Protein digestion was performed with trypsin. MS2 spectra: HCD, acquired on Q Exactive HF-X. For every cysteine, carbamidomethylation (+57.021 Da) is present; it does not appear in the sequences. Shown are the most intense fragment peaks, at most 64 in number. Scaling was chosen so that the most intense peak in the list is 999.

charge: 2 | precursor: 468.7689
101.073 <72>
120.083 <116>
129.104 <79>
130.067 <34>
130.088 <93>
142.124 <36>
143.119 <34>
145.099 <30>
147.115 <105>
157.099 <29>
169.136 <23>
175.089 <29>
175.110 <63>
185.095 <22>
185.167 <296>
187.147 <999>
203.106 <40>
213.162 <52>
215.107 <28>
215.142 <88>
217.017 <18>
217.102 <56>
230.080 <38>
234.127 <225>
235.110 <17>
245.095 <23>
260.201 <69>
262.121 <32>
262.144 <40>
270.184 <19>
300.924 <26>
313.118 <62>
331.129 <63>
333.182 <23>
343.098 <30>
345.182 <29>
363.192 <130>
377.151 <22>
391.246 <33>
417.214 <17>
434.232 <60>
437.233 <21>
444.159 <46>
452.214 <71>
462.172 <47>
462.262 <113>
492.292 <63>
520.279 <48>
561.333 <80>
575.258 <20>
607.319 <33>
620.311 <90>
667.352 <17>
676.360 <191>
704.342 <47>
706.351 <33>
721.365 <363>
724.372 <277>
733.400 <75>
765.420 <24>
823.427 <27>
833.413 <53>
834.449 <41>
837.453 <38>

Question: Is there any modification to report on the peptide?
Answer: No, nothing to report.

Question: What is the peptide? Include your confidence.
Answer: VIGFGTNTK
Chance of being right: 99%

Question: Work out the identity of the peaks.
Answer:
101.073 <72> ?
120.083 <116> immonium F
129.104 <79> y1-H2O
130.067 <34> ?
130.088 <93> y1-NH3
142.124 <36> ?
143.119 <34> ?
145.099 <30> ?
147.115 <105> y1
157.099 <29> ?
169.136 <23> ?
175.089 <29> ?
175.110 <63> ?
185.095 <22> ?
185.167 <296> a2
187.147 <999> ?
203.106 <40> ?
213.162 <52> b2
215.107 <28> ?
215.142 <88> ?
217.017 <18> ?
217.102 <56> ?
230.080 <38> ?
234.127 <225> ?
235.110 <17> ?
245.095 <23> ?
260.201 <69> ?
262.121 <32> GFG internal
262.144 <40> ?
270.184 <19> b3
300.924 <26> ?
313.118 <62> ?
331.129 <63> ?
333.182 <23> ?
343.098 <30> ?
345.182 <29> y3-NH3
363.192 <130> ?
377.151 <22> ?
391.246 <33> ?
417.214 <17> ?
434.232 <60> ?
437.233 <21> ?
444.159 <46> ?
452.214 <71> ?
462.172 <47> ?
462.262 <113> ?
492.292 <63> ?
520.279 <48> y5
561.333 <80> ?
575.258 <20> ?
607.319 <33> ?
620.311 <90> ?
667.352 <17> y6
676.360 <191> ?
704.342 <47> ?
706.351 <33> ?
721.365 <363> ?
724.372 <277> y7
733.400 <75> ?
765.420 <24> ?
823.427 <27> ?
833.413 <53> ?
834.449 <41> ?
837.453 <38> y8
Looks chimeric with: TINDTMLK [z=2] - 215.142 b2; 260.201 y2; 391.246 y3; 492.292 y4; 607.319 y5; 721.365 y6; 834.449 y7